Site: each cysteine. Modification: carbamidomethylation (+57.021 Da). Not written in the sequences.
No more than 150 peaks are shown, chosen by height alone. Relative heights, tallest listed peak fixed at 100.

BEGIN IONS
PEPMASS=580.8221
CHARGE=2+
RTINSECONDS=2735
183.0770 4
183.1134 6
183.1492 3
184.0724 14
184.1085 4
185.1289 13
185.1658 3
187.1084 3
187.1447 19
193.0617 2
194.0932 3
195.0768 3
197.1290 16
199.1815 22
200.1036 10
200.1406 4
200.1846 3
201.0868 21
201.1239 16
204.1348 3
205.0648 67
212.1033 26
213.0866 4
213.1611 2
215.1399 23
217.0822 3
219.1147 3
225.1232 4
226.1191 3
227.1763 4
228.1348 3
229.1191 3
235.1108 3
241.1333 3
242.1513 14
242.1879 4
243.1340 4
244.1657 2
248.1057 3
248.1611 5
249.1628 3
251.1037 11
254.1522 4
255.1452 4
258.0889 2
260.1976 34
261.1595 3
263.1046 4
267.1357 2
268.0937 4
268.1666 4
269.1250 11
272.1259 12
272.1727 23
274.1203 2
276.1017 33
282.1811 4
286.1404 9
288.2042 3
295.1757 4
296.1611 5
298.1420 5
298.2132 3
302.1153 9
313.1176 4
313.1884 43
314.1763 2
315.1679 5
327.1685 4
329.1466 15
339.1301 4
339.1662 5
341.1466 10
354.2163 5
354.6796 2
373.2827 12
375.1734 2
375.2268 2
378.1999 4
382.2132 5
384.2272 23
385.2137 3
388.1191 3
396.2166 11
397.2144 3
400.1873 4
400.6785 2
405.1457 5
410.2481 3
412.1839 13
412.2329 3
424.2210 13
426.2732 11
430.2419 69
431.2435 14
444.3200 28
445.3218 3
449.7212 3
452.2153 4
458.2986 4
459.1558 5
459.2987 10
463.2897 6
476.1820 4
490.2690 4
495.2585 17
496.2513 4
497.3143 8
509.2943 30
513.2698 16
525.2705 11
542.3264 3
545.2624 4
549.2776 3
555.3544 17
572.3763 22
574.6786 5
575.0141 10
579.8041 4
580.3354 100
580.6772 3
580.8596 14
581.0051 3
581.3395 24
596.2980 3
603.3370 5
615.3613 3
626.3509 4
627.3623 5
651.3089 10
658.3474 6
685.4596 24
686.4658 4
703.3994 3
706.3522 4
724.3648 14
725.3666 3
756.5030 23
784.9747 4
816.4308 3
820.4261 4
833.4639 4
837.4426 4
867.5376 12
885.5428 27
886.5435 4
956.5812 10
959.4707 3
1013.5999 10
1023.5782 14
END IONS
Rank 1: M(ox)GAEAIQALLK
Conf.: 0.99
PTMs: oxidation on M1
Elemental formula: C50H89N13O16S
Monoisotopic mass: 1159.6271 Da
Mass error: +2.2 ppm
Share of listed intensity explained: 37%
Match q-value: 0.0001
Neutral mass: 1159.630 Da
Order not fixed by the main ion series: L10-K11
Peaks accounted for: 260.1976 -> y2, 373.2827 -> y3, 444.3200 -> y4, 572.3763 -> y5, 685.4596 -> y6, 756.5030 -> y7, 885.5428 -> y8, 956.5812 -> y9, 1013.5999 -> y10, 205.0648 -> b2, 276.1017 -> b3, 405.1457 -> b4, 476.1820 -> b5, 242.1879 -> y2-H2O, 555.3544 -> y5-NH3, 867.5376 -> y8-H2O, 212.1033 -> b3-CH4SO, 258.0889 -> b3-H2O, 341.1466 -> b4-CH4SO, 412.1839 -> b5-CH4SO, 525.2705 -> b6-CH4SO, 724.3648 -> b8-CH4SO, 248.1057 -> a3, 272.1259 -> int. AEA, 298.2132 -> int. ALL, 313.1884 -> int. AIQ, 329.1466 -> int. GAEA, 384.2272 -> int. AIQA, 426.2732 -> int. IQAL, 445.3218 -> y4 13C, 686.4658 -> y6 13C, 725.3666 -> b8-CH4SO 13C, 886.5435 -> y8 13C

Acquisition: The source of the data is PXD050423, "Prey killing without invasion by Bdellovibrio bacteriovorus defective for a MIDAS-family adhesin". Sample details: organism: Escherichia coli prey with Bdellovibrio bacteriovorus predator; strain: B. bacteriovorus HD100 Δbd0875 on E. coli S17-1; material: empty bdelloplasts enriched by Percoll gradient; genotype: predator deletion of bd0875 (MIDAS adhesin). enzyme=trypsin. Instrument = Q Exactive; fragmentation = HCD.